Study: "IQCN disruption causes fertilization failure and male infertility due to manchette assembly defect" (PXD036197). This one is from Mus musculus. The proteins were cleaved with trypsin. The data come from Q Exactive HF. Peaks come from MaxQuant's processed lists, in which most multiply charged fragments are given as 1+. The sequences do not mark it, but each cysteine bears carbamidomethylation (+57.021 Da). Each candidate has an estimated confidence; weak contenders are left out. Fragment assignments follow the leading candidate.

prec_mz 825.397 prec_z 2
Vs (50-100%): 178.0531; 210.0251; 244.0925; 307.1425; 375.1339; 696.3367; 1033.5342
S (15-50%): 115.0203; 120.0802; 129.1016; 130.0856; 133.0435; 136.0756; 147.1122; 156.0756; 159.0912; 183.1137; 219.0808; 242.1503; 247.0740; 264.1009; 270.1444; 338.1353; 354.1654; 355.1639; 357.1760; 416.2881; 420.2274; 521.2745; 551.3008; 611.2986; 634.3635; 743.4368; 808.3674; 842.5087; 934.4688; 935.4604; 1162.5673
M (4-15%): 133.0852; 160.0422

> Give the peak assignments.
147.11 [y1] | 307.14 [y2] | 420.23 [y3] | 521.27 [y4] | 634.36 [y5] | 934.47 [y8] | 1033.53 [y9] | 1162.57 [y10] | 247.07 [b2] | 375.13 [b3] | 129.10 [y1-H2O] | 130.09 [y1-NH3] | 219.08 [a2] | 357.18 [int DQL] | 133.04 [Imm-C(cam)]

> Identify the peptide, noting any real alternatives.
MDQLEVGNELTLCK
Match confidence: secure, 99%

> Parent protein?
Cathepsin D (Ctsd, P18242), residues 272 to 285 (other genes whose proteins hold it: 1).

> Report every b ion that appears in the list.
b2 and b3.

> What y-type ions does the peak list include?
y1, y2, y3, y4, y5, y8, y9 and y10.

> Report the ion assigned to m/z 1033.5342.
The peak at m/z 1033.5342 is y9: the last 9 residues (VGNELTLCK), charge 1+.